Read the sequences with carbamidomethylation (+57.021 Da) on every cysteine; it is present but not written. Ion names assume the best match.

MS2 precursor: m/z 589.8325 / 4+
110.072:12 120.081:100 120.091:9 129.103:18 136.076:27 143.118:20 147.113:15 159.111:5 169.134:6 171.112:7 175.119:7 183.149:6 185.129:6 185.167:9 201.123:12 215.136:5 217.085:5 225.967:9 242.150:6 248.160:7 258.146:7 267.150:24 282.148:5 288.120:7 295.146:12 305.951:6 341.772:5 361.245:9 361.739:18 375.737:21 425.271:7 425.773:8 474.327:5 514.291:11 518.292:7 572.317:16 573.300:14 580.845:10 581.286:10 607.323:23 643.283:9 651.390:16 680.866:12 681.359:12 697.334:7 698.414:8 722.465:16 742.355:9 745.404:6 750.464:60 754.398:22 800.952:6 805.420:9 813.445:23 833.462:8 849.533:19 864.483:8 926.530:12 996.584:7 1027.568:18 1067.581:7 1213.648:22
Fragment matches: y1 147.11; y2 248.16; y3 361.25; y4 474.33; y6 698.41; y7 813.45; y8 926.53; y9 1027.57; y9++ 514.29; y11 1213.65; y11++ 607.32; y12++ 680.87; y13++ 754.40; b2 171.11; b6 651.39; b7 750.46; b7++ 375.74; b8 849.53; b8++ 425.27; b9 996.58; y1-H2O 129.10; a2 143.12; a7 722.47; internal-FF-CO 267.15; internal-GET 288.12; internal-FF 295.15; immonium H 110.07; immonium F 120.08; b8++ 13C 425.77
Putative IDs:
#1 GLLRPNVVFFGETLDSHILTK - confident, 99%
Theoretical neutral mass: 2355.2951 Da
Precursor mass error: +2.5 ppm
Matched intensity: 65%
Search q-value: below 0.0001

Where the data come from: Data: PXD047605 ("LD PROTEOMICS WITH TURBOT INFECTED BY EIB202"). The biological source of the sample is Scophthalmus maximus. The sample: material: liver lipid droplets; time: 48 hours post-injection; treatment: PBS injection (control). The proteins were cleaved with trypsin. Mass spectrometer: Q Exactive HF. Fragmentation method: HCD.